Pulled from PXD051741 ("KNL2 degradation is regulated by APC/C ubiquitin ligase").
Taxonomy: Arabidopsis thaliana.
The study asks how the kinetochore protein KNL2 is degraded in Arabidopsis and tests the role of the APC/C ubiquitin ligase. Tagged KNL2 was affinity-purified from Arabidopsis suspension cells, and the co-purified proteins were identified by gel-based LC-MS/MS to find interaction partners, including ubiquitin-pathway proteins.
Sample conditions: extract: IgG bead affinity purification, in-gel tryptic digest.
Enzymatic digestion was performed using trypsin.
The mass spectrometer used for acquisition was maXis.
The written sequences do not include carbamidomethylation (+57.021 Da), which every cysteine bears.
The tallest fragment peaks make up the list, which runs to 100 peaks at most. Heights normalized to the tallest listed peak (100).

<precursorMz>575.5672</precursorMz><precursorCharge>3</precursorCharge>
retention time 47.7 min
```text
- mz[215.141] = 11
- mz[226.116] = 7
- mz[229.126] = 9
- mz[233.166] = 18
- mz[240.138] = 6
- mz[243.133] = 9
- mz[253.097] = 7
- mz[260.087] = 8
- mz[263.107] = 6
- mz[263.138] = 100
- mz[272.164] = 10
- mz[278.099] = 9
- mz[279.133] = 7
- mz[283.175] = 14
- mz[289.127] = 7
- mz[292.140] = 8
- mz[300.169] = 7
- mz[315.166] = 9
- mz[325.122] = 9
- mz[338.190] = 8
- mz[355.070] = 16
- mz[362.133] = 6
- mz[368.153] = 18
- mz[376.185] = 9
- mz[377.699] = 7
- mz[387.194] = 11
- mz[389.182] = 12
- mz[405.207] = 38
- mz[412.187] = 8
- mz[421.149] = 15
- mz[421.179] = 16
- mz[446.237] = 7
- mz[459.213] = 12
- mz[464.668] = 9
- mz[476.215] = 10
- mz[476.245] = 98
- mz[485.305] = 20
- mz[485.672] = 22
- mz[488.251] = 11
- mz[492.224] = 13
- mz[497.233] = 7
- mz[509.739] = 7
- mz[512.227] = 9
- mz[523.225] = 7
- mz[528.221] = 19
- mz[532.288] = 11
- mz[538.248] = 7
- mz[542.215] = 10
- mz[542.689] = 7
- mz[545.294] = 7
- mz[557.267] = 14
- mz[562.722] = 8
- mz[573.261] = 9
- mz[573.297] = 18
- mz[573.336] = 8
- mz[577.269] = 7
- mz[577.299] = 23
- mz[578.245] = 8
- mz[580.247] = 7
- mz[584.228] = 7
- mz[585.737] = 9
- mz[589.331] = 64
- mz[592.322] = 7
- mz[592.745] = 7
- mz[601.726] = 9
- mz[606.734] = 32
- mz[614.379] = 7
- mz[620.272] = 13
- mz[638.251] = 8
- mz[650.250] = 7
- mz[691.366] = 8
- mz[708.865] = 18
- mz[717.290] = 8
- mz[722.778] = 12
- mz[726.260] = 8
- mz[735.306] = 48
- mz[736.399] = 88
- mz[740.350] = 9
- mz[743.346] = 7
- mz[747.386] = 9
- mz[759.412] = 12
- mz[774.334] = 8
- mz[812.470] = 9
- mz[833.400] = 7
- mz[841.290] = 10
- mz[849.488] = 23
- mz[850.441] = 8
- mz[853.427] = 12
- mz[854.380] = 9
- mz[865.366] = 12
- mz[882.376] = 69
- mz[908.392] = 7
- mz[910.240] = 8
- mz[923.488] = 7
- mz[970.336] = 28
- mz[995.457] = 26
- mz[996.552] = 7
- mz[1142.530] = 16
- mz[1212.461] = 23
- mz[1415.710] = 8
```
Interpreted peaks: [(263.14, "y2+"), (726.26, "b6+"), (841.29, "b7+"), (421.15, "b7++"), (970.34, "b8+"), (485.67, "b8++"), (542.22, "b9++"), (1212.46, "b10+"), (606.73, "b10++"), (226.12, "b2-H2O+"), (722.78, "b12-H2O++")]
ID: KDDDHDDELEYSPF, 0.65
Precursor neutral mass: 1723.680 Da